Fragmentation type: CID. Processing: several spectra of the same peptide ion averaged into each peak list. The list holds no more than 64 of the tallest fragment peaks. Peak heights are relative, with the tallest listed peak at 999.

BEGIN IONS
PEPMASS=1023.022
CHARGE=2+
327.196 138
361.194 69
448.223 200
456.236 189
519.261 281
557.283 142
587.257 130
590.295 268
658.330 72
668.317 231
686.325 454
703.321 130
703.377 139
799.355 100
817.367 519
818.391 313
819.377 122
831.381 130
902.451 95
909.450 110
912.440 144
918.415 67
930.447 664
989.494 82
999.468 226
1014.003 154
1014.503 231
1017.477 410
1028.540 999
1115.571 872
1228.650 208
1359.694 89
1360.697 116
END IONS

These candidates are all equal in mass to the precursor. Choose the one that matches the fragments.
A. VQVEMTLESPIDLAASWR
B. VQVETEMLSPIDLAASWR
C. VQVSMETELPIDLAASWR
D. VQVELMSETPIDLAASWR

B, i.e. VQVETEMLSPIDLAASWR.

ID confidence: 0.99
Fragment annotation:
361.194 y2
448.223 y3
519.261 y4
590.295 y5
703.377 y6
818.391 y7
1028.540 y9
1115.571 y10
1228.650 y11
1359.694 y12
909.450 y16++
327.196 b3
456.236 b4
557.283 b5
686.325 b6
817.367 b7
930.447 b8
1017.477 b9
668.317 b6-H2O
799.355 b7-H2O
912.440 b8-H2O
999.468 b9-H2O
658.330 a6
902.451 a8
989.494 a9
1014.003 prec-H2O++
1014.503 prec-NH3++
1360.697 y12 M+1